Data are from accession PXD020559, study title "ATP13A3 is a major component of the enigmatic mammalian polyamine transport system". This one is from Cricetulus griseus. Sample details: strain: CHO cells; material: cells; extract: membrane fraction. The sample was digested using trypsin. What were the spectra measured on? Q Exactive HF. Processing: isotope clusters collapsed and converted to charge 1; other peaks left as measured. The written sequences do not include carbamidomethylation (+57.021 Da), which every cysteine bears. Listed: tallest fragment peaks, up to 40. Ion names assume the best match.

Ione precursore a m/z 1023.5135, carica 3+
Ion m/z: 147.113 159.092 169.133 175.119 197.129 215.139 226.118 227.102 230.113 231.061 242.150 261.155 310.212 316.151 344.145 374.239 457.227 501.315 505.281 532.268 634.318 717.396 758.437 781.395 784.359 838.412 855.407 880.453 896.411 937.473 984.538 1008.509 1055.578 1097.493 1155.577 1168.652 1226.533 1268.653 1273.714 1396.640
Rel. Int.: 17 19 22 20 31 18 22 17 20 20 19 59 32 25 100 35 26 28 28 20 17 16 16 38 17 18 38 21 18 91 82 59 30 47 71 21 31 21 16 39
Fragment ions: 344.145 -> b3+, 261.155 -> y2+, 1097.493 -> y9+, 1396.640 -> y12+, 781.395 -> y6+, 374.239 -> y3+, 310.212 -> internal-PVL, 1226.533 -> y10+, 505.281 -> y4+, 457.227 -> b4+, 316.151 -> a3+, 231.061 -> b2+, 896.411 -> y7+, 147.113 -> y1+, 634.318 -> y5+
Top candidate: DDLLQTTSFPVLLTQGLESNDFEMLNK, almost certain, 99%
Mods: none | Molecular formula: C135H214N32O47S | Precursor mass error: +4.1 ppm | Matched intensity: 41% | Cleavages seen: 13 of 26 | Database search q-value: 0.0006 | Observed mass: 3067.519 Da